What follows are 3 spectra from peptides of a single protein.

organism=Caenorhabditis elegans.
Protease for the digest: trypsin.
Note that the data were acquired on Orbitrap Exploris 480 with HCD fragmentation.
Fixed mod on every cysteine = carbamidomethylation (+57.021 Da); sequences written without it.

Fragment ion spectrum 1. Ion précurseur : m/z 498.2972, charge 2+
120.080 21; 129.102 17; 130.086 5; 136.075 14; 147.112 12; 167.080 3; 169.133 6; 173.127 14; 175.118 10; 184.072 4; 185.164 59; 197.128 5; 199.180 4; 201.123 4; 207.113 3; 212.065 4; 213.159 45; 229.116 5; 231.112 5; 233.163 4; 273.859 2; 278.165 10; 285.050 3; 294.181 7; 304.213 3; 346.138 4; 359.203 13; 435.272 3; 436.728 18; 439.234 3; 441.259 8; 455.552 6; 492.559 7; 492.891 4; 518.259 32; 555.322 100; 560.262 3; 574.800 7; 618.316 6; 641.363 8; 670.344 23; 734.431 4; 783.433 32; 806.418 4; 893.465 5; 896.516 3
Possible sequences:
1. VLLDPVPSR (99%)
Peaks accounted for: 169.133: int PV-CO; 175.118: y1; 185.164: a2; 197.128: int PV; 201.123: int LD-CO; 213.159: b2; 229.116: int LD; 278.165: y5 2+; 294.181: int PVP; 359.203: y3; 555.322: y5; 670.344: y6; 783.433: y7; 896.516: y8

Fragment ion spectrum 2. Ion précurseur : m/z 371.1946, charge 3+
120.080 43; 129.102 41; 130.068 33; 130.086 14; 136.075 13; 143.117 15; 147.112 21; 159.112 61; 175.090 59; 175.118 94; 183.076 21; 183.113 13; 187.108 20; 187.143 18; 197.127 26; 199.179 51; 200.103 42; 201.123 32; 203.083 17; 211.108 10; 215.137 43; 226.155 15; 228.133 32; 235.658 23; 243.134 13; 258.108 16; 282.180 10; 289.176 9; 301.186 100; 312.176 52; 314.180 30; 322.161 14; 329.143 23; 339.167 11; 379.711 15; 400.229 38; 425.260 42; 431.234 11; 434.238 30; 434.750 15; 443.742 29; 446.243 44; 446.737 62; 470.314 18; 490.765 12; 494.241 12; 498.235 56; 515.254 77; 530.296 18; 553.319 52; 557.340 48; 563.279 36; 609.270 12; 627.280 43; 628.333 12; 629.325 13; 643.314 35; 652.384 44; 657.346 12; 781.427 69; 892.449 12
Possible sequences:
1. MAQEVQIHR (99%)
Peaks accounted for: 175.090: a2; 175.118: y1; 203.083: b2; 312.176: y2; 329.143: int AQE; 425.260: y3; 446.243: y7-H2O 2+; 446.737: y7-NH3 2+; 490.765: y8 2+; 553.319: y4; 652.384: y5; 781.427: y6

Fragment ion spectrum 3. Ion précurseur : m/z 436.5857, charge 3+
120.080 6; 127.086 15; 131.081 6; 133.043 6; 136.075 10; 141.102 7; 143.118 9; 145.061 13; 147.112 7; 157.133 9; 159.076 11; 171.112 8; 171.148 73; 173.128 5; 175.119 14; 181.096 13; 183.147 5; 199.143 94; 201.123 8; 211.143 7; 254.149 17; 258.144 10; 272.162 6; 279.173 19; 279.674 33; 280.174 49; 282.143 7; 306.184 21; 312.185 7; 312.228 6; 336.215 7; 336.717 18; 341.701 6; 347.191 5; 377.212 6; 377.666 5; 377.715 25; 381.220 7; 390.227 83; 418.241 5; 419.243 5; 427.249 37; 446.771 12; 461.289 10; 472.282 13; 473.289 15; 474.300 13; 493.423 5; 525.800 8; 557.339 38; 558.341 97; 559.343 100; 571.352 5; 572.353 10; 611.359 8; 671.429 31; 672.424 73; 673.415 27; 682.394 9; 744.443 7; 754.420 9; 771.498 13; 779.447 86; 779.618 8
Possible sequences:
1. SGLSAIPAHLVSR (99%)
Peaks accounted for: 145.061: b2; 175.119: y1; 258.144: b3; 306.184: y5 2+; 341.701: y6 2+; 381.220: y7-H2O 2+; 390.227: y7 2+; 446.771: y8 2+; 473.289: y9-H2O 2+; 474.300: y4; 525.800: y10 2+; 611.359: y5; 682.394: y6; 779.447: y7

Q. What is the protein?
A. Serine/threonine-protein kinase plk-2 (plk-2, Q9N2L7).

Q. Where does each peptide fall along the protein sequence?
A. MAQEVQIHR (81-89), VLLDPVPSR (266-274), SGLSAIPAHLVSR (334-346).

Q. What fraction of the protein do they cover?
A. Coverage by residue: 31 of 632 (5%).